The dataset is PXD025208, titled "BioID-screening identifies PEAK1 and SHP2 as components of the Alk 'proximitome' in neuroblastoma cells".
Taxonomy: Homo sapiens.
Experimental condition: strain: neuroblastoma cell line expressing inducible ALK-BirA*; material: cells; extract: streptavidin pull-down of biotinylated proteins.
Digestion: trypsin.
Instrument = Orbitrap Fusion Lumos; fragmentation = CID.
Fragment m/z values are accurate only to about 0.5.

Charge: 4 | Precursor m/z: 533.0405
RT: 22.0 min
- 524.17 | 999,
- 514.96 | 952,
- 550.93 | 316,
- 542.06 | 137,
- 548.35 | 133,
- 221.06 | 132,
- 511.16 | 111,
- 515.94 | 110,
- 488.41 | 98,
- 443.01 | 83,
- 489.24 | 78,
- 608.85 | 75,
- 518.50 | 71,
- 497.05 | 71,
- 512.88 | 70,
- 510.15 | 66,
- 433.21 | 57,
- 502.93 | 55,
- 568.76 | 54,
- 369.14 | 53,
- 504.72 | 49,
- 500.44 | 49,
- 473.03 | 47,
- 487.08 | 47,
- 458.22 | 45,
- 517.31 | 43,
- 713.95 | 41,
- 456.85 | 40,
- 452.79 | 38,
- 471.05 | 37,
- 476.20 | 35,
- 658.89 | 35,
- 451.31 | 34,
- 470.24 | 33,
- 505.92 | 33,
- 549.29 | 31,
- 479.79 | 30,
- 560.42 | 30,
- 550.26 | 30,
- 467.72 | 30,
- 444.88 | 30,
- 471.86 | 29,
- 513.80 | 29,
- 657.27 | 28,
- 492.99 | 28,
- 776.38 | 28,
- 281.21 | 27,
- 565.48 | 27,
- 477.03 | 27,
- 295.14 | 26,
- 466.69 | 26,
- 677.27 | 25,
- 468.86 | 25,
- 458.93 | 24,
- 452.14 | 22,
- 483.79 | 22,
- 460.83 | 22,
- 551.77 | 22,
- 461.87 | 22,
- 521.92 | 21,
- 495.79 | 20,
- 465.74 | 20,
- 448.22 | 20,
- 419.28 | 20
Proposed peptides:
1. (+304.21)-QQSQHSSQQTHPK(+304.21): probable
Molecular formula: C77[13C]14H147N25[15N]4O29; Theoretical neutral mass: 2128.1271 Da; Mass error: +2.7 ppm; Intensity explained: 4%; Bond coverage: 3 of 12; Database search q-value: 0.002; Taxon: Homo sapiens; Observed mass: 2128.133 Da; Order taken from the database: Q1-Q4, H5-H11
Ions assigned:
ion	m/z
y1	451.31
y2	548.35
y2 isotope	549.29
b4	776.38